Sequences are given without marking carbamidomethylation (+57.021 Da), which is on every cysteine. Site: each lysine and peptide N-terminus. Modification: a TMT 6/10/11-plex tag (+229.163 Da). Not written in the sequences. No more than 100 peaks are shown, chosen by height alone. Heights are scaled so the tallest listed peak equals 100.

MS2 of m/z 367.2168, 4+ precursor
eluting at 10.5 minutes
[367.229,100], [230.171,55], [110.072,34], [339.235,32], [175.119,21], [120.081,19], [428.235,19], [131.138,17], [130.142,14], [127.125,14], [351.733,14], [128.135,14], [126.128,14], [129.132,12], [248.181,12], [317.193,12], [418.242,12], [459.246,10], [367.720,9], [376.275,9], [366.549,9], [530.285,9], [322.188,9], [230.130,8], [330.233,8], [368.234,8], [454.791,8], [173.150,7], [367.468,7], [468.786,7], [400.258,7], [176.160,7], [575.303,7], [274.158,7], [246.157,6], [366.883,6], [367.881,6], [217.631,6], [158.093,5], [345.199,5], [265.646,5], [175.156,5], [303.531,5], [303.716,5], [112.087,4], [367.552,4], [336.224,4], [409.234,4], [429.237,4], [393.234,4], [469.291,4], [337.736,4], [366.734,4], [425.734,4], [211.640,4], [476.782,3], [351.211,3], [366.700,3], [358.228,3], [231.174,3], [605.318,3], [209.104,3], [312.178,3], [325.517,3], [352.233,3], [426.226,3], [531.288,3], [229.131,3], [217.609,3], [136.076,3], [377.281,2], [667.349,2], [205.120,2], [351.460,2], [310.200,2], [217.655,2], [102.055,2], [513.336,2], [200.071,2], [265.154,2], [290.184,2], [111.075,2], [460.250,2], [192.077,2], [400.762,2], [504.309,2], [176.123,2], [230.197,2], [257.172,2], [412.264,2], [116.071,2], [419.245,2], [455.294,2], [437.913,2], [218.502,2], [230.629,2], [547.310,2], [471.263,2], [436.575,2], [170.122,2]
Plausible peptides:
1) DKPHAHFR, probability 99%
Precursor mass error: +1.7 ppm
Cleavages seen: 7 of 7
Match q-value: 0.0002
From protein: DnaJ heat shock protein family (Hsp40) member B5 (Dnajb5, A0A0G2K9H9)
Location: 320-327
Neutral mass: 1464.838 Da
Interpreted peaks: y1 = 175.12, y2 = 322.19, y3 = 459.25, y3(2+) = 230.13, y4 = 530.29, y4(2+) = 265.65, y5 = 667.35, b1 = 345.20, b2(2+) = 351.73, b3(2+) = 400.26, b4(2+) = 468.79, b5(2+) = 504.31, y1-17 = 158.09, imm. H = 110.07, imm. R-17 = 112.09, imm. F = 120.08, intact tag = 230.17, reporter = 126.13, reporter = 127.13, reporter = 128.14, reporter = 129.13, reporter = 130.14, reporter = 131.14, imm. H 13C = 111.08, y1 13C = 176.12, y3(2+) 13C = 230.63, intact tag 13C = 231.17, b2(2+) 13C = 352.23, b3(2+) 13C = 400.76, y3 13C = 460.25, b4(2+) 13C = 469.29, y4 13C = 531.29

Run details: Material from Rattus norvegicus was analysed. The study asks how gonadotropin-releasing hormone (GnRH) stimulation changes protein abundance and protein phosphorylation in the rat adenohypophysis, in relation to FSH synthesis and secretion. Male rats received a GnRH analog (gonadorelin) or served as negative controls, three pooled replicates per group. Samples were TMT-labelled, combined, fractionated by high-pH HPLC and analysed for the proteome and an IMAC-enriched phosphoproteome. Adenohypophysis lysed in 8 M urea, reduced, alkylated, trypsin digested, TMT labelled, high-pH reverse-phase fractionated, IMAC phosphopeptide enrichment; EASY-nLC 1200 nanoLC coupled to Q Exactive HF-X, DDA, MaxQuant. Peptides were produced with trypsin as the protease. Fragmentation by HCD.